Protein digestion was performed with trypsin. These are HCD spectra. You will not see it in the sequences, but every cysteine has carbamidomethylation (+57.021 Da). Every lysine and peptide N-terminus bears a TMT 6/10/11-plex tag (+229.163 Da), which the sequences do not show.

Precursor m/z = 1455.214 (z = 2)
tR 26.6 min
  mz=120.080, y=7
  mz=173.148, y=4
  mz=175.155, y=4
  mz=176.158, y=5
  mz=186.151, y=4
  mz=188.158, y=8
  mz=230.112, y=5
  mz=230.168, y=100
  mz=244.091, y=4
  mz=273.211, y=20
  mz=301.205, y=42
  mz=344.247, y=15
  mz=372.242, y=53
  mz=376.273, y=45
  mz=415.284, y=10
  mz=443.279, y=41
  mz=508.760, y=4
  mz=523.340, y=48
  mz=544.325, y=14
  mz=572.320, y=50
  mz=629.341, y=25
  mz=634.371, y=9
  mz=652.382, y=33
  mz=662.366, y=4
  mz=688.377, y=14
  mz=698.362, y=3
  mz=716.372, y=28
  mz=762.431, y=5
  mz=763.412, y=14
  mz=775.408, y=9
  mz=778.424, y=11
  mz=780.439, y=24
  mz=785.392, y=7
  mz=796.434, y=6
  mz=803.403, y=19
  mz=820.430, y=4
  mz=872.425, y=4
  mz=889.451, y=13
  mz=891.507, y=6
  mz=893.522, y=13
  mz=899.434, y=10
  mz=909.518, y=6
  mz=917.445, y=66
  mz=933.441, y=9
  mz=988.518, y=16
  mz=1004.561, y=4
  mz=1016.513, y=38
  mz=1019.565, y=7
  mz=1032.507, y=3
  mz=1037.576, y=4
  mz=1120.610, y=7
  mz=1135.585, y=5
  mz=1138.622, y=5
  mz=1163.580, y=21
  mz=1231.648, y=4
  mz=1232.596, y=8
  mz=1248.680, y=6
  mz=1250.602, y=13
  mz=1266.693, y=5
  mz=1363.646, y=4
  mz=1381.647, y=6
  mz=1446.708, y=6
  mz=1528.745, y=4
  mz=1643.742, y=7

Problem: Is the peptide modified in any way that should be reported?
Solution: Yes. The peptide carries the following: oxidation on M12.

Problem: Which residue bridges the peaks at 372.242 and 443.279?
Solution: Difference 71.037, in line with alanine (A) (residue mass 71.037).

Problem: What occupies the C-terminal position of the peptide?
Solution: Lysine [K].

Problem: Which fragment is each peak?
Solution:
376.273	y1
523.340	y2
652.382	y3
780.439	y4
893.522	y5
301.205	b1
372.242	b2
443.279	b3
572.320	b4
629.341	b5
716.372	b6
803.403	b7
917.445	b8
1016.513	b9
1163.580	b10
1250.602	b11
634.371	y3-H2O
762.431	y4-H2O
763.412	y4-NH3
1004.561	y6-NH3
698.362	b6-H2O
785.392	b7-H2O
899.434	b8-H2O
1232.596	b11-H2O
273.211	a1
344.247	a2
415.284	a3
544.325	a4
688.377	a6
775.408	a7
889.451	a8
988.518	a9
1135.585	a10
1446.708	prec-NH3++
230.112	int QT
244.091	int DQ
120.080	imm. F
230.168	cleaved tag

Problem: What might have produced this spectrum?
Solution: AAAEGSSNVFSM[Oxidation]FDQTQIQEFK
Chance of being right: 99%

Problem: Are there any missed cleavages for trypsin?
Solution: It has none.

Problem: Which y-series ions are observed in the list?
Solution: y1, y2, y3, y4 and y5.

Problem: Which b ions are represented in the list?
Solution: b1, b2, b3, b4, b5, b6, b7, b8, b9, b10 and b11.